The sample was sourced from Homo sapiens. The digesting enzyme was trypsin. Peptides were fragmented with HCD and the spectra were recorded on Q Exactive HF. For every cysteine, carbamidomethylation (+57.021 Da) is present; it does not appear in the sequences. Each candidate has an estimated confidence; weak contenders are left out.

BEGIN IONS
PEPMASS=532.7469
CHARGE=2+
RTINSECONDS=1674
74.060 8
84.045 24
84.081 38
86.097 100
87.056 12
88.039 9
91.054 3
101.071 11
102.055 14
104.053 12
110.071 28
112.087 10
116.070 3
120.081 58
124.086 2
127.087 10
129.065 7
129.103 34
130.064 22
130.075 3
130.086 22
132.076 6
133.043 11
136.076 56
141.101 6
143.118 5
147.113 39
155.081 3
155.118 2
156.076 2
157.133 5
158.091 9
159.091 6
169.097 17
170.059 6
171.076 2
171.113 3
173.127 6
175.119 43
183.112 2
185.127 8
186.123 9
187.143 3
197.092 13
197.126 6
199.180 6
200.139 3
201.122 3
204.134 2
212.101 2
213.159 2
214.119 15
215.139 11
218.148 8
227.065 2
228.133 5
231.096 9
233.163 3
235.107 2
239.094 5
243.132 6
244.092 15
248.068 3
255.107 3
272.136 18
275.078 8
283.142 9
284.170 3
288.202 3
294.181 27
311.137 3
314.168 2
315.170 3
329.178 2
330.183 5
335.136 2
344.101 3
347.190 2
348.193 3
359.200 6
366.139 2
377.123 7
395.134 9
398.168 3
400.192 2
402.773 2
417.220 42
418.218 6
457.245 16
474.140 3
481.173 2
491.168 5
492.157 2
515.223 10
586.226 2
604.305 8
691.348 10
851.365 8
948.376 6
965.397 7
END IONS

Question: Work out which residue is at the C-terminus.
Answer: Lysine [K].

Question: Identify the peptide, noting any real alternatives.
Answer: VNCSFYFK (prob. 99%)

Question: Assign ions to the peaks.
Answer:
120.081  F immonium
136.076  Y immonium
147.113  y1
84.081  K-NH3 immonium
129.103  y1-H2O
294.181  y2
130.086  y1-NH3
457.245  y3
214.119  b2
197.092  b2-NH3
87.056  N immonium
133.043  C(cam) immonium
691.348  y5
186.123  a2

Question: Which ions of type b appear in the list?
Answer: b2.